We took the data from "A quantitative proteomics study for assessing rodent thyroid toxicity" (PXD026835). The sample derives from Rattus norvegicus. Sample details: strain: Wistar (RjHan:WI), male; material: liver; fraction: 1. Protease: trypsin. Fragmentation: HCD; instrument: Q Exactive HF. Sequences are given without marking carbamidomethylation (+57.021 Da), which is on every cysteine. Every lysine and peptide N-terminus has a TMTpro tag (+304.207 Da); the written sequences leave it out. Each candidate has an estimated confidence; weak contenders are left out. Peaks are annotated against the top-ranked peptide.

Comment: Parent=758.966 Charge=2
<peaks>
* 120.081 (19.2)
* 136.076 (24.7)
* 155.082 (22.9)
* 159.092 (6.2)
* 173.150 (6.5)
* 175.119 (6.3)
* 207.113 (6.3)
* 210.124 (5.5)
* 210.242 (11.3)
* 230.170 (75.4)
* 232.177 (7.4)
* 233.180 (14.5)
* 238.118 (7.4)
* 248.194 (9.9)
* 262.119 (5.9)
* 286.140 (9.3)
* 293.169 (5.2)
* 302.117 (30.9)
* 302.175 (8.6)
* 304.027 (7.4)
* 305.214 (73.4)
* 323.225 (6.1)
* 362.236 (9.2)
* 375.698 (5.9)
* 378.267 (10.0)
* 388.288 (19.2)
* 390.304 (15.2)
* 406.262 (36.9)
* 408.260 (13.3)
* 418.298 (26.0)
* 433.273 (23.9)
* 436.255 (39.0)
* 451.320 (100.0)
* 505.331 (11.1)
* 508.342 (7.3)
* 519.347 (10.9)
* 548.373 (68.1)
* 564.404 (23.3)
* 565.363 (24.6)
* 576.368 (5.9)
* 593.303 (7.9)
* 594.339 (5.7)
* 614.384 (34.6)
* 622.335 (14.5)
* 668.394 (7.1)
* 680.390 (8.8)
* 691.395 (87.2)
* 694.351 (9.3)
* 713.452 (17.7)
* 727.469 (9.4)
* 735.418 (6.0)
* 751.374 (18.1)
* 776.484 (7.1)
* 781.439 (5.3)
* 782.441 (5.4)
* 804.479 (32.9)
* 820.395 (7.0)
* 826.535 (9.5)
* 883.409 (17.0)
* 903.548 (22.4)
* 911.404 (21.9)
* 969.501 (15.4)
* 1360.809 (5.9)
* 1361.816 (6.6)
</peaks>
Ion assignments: y1 (451.320), y2 (614.384), y3 (713.452), y4 (826.535), b1 (406.262), b2 (519.347), b3 (576.368), b4 (691.395), b5 (804.479), b6 (903.548), a1 (378.267), a3 (548.373), a5 (776.484), internal LGD (286.140), Y immonium (136.076), whole tag (305.214)
Top candidate: TLGDIVYK (confidence 0.99)
Monoisotopic mass: 1515.9158 Da | Intensity explained: 46% | Bond coverage: 7 of 7 | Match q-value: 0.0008 | Protein: Fatty acid-binding protein, liver (Fabp1, P02692) | Residues: 114-121 | Species: Rattus norvegicus | Observed mass: 1515.917 Da